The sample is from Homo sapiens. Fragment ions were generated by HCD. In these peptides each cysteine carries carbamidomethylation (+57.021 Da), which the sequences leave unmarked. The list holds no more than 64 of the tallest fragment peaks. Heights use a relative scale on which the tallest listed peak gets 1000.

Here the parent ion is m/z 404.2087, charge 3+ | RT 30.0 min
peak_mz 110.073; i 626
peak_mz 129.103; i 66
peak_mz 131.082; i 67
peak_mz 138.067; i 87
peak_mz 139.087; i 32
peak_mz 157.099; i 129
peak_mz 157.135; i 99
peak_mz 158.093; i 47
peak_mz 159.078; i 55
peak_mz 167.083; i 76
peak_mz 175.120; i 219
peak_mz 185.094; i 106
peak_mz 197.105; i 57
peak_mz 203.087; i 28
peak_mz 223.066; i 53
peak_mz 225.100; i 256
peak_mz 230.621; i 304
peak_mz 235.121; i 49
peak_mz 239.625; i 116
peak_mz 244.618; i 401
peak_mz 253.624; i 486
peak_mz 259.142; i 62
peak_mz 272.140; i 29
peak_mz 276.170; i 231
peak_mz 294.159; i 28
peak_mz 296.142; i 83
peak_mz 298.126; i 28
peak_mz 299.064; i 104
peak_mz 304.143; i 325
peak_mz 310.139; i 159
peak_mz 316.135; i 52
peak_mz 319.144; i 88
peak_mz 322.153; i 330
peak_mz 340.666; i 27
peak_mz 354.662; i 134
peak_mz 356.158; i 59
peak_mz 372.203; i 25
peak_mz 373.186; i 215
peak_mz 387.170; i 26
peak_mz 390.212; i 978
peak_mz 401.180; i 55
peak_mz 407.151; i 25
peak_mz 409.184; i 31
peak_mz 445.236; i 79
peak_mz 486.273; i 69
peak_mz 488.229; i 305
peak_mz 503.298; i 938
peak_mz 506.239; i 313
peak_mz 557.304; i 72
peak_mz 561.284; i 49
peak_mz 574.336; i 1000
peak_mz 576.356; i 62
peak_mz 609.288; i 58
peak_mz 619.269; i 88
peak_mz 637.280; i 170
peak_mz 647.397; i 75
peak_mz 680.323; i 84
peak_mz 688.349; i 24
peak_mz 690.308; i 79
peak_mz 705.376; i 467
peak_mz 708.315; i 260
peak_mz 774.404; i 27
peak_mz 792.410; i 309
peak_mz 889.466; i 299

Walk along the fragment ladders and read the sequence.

The 3+ precursor ion, m/z 404.2087, has neutral mass 1209.604 Da.

y series read C-terminus first; origin at water plus a proton (19.018):
y1 175.120: +156.102 = R
y2 276.170: +101.050 = T
y3 390.212: +114.042 = N
y4 503.298: +113.086 = L/I
y5 574.336: +71.038 = A
y6 705.376: +131.040 = M
y7 792.410: +87.034 = S
y8 889.466: +97.056 = P
MH+ minus the last y ion: 321.15 = a gap (residues unknown)

b ladder as read from the N-terminus, with a proton (1.007) as the base:
b2 185.094: +184.087 = tentatively P + S, order unknown
b3 322.153: +137.059 = H
b5 506.239: +184.086 = tentatively P + S, order unknown
b6 637.280: +131.041 = M
b7 708.315: +71.035 = A

So far the sequence reads {184.087}HPSMALNTR, with masses in place of the unread parts. Each L may be isoleucine.

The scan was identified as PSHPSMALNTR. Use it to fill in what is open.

Gap 184.087 -> PS (184.085)
Calculated mass 1209.592 Da; observed 1209.604 Da.

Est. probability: 0.99
Labelled peaks:
574.336  y5
390.212  y3
503.298  y4
110.073  imm(H)
253.624  b5(2+)
705.376  y6
244.618  b5-H2O(2+)
322.153  b3
304.143  b3-H2O
506.239  b5
792.410  y7
488.229  b5-H2O
889.466  y8
708.315  b7
225.100  internal SH
276.170  y2
175.120  y1
373.186  y3-NH3
637.280  b6
310.139  b6-H2O(2+)
354.662  b7(2+)
157.099  a2
185.094  b2
319.144  b6(2+)
619.269  b6-H2O
680.323  a7
690.308  b7-H2O
445.236  y8(2+)
167.083  b2-H2O
557.304  y5-NH3
486.273  y4-NH3
259.142  y2-NH3
609.288  a6
197.105  internal SH-CO
316.135  internal PSM
235.121  internal HP
158.093  y1-NH3
409.184  internal SHPS
298.126  internal PSM-H2O
203.087  internal MA
294.159  a3
774.404  y7-H2O
387.170  internal PSMA
372.203  y3-H2O
688.349  y6-NH3